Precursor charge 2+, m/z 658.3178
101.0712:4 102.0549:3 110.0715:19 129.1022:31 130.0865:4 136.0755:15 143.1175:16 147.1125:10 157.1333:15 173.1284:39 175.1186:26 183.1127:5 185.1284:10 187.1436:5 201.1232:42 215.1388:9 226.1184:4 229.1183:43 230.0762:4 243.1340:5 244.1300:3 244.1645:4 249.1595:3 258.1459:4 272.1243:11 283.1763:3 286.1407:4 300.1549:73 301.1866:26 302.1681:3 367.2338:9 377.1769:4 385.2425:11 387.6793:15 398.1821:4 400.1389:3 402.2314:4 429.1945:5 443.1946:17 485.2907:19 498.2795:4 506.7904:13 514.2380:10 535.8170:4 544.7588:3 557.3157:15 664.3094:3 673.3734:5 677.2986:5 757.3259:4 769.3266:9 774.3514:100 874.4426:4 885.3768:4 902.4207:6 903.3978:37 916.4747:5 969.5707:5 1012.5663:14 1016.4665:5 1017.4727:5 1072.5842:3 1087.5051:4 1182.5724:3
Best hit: LDAIEPYHSDR (confidence 99%)
PTMs: none
Monoisotopic mass: 1314.6204 Da
Precursor error: +0.5 ppm
Explained intensity: 58%
Protein match: Ankyrin repeat domain-containing protein 11 (ANKRD11, Q6UB99)
Species: Homo sapiens
Order taken from the database: L1-D2, S9-D10
Peaks accounted for: {"774.3514": "y6", "300.1549": "b3", "229.1183": "b2", "201.1232": "a2", "903.3978": "y7", "175.1186": "y1", "110.0715": "H immonium", "443.1946": "y7-H2O^2+", "157.1333": "int. AI-CO", "136.0755": "Y immonium", "387.6793": "y6^2+", "514.2380": "y4", "185.1284": "int. AI", "215.1388": "int. IE-CO", "243.1340": "int. IE", "429.1945": "int. DAIE", "677.2986": "y5", "885.3768": "y7-H2O", "1087.5051": "y9", "377.1769": "y3", "757.3259": "y6-NH3", "398.1821": "int. PYH", "102.0549": "E immonium"}

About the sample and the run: organism=Homo sapiens. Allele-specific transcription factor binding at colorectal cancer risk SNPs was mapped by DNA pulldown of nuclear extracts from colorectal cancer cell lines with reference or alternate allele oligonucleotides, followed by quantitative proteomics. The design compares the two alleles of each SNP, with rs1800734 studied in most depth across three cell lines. Conditions of this sample: strain: LoVo. The protease here was trypsin. Fragmentation was done with HCD.